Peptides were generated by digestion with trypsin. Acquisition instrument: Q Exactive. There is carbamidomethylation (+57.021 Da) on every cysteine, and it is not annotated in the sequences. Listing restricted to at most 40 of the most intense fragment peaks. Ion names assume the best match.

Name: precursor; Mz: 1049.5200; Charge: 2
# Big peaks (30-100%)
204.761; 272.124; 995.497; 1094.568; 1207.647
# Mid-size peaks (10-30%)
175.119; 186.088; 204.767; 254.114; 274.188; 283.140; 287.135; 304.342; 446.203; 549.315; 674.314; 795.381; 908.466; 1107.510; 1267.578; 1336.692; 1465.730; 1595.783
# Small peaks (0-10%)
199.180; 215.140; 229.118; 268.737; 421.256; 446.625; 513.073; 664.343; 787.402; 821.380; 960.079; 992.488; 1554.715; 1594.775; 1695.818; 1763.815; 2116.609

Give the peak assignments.
175.12 y1+; 274.19 y2+; 421.26 y3+; 549.32 y4+; 664.34 y5+; 795.38 y6+; 908.47 y7+; 995.50 y8+; 1094.57 y9+; 1207.65 y10+; 1336.69 y11+; 1465.73 y12+; 1594.78 y13+; 1695.82 y14+; 272.12 b3-H2O+; 215.14 internal TL; 1595.78 y13+ iso1

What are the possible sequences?
STTLTEEELVSLMDQFVR 99%

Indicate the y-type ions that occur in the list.
y1, y2, y3, y4, y5, y6, y7, y8, y9, y10, y11, y12, y13 and y14.

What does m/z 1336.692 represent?
m/z 1336.692 = y11+; the last 11 residues (ELVSLMDQFVR), charge 1+.

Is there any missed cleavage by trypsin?
No.

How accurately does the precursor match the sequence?
Theoretical m/z 1049.5223; mass error -2.2 ppm.